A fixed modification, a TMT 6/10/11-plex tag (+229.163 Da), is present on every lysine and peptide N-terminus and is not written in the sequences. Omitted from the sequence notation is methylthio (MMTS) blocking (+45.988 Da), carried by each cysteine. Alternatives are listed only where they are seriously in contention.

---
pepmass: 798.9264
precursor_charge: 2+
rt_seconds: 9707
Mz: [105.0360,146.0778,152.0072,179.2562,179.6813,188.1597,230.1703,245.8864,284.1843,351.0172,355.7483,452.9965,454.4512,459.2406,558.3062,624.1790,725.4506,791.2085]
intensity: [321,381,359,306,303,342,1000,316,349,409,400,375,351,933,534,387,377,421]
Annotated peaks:
230.1703,tag ion
459.2406,b2
558.3062,b3
Best hit: NDVSWNFEK [90%]
Theoretical neutral mass: 1595.8350 Da
Intensity explained: 31%
Cleavages seen: 2 of 8
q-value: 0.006
Observed mass: 1595.838 Da
Order taken from the database: N1-D2, S4-K9

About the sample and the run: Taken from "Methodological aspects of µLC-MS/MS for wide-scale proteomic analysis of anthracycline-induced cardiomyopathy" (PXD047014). The sample was sourced from Oryctolagus cuniculus. Conditions of this sample: strain: New Zealand White; material: left ventricular myocardium; tmt channels: daunorubicin-treated and saline control, 3 animals each. Protein cleavage by trypsin. Spectra from Q Exactive, fragmentation method HCD.